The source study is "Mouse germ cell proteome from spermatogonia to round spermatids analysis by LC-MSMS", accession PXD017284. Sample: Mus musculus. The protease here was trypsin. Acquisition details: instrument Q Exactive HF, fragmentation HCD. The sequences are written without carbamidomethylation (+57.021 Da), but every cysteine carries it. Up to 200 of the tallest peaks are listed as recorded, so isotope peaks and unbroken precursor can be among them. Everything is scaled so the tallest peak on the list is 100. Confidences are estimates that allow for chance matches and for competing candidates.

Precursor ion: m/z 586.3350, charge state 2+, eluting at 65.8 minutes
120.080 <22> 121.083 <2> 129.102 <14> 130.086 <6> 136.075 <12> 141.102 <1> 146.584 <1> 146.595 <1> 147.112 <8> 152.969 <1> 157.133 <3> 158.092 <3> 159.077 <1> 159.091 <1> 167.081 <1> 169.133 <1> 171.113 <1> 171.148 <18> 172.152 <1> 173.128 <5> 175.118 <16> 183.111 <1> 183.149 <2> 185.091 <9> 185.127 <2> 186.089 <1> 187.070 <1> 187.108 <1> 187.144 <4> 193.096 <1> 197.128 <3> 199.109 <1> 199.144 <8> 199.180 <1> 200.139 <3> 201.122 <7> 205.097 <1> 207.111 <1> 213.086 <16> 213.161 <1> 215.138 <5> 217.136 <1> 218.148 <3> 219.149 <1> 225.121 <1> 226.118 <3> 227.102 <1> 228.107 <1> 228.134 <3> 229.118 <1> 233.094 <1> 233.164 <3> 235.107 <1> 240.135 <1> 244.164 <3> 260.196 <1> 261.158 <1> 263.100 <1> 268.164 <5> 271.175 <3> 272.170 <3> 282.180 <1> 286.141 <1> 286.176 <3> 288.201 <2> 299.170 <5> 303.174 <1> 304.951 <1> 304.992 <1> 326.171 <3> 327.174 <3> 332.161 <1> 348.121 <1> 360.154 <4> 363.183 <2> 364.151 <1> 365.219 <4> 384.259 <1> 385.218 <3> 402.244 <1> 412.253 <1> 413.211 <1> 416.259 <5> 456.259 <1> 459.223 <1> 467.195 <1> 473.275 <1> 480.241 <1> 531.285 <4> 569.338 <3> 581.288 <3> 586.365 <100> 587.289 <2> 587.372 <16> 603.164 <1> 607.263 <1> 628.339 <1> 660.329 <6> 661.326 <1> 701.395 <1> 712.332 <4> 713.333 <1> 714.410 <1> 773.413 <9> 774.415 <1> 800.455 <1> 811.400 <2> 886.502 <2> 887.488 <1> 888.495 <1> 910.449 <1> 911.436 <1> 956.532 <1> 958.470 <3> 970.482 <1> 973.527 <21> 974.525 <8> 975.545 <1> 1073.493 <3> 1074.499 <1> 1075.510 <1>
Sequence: VVSLIEDLQR
Match probability: 0.99
Runners-up: none
Formula: C51H90N14O17; Calculated mass: 1170.6608 Da; Error: -4.6 ppm; Share of listed intensity explained: 24%; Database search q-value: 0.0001; Species: Mus musculus
Fragment matches:
y1: 175.118
y2: 303.174
y3: 416.259
y4: 531.285
y5: 660.329
y6: 773.413
y7: 886.502
y8: 973.527
b2: 199.144
b3: 286.176
y1-NH3: 158.092
b3-H2O: 268.164
a2: 171.148
a2+i: 172.152
y5+i: 661.326
y6+i: 774.415
y8+i: 974.525